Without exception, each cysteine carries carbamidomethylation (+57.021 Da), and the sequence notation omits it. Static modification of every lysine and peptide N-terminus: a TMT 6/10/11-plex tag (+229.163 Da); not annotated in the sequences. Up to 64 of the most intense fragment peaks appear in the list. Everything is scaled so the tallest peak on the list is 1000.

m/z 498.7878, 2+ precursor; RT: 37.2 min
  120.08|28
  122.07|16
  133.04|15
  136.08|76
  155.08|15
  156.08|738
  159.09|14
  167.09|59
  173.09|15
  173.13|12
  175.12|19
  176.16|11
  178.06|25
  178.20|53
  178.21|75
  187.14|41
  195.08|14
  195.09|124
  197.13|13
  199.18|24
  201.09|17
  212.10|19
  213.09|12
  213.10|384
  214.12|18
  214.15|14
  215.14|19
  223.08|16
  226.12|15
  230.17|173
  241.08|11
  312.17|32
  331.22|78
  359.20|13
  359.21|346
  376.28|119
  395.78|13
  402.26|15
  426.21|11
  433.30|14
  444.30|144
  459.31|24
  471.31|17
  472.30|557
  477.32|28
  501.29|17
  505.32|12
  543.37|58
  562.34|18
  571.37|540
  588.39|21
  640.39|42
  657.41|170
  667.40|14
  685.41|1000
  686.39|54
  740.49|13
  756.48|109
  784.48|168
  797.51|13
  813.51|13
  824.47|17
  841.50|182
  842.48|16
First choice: EIVNVGH
Confidence in the match: 98%
Alternatives: n/a
Mods: only the fixed ones
Formula: C41[13C]4H74N11[15N]O13
Calculated mass: 995.5603 Da
Precursor mass error: +0.8 ppm
Measured neutral mass: 995.561 Da
Specificity: one end was not made by the enzyme
Order not shown by the fragments: none
Peak identities: 156.08 [y1] | 195.09 [y2-H2O] | 213.10 [y2] | 214.12 [internal-VN] | 230.17 [tag ion] | 312.17 [y3] | 331.22 [a1] | 359.21 [b1] | 426.21 [y4] | 444.30 [a2] | 472.30 [b2] | 543.37 [a3] | 571.37 [b3] | 657.41 [a4] | 667.40 [b4-H2O] | 685.41 [b4] | 756.48 [a5] | 784.48 [b5] | 813.51 [a6] | 824.47 [b6-NH3] | 841.50 [b6]

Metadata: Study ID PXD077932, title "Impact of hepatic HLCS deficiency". The sample is from Mus musculus. The sample: run type: fraction series; material: liver; genotype: Hlcs floxed; time: 24 h fasted; tmt mix: eGFP-injected control and iCre-injected Hlcs liver knockout; fraction: 19. Proteins were proteolysed with trypsin. Measured on Orbitrap Fusion Lumos (HCD).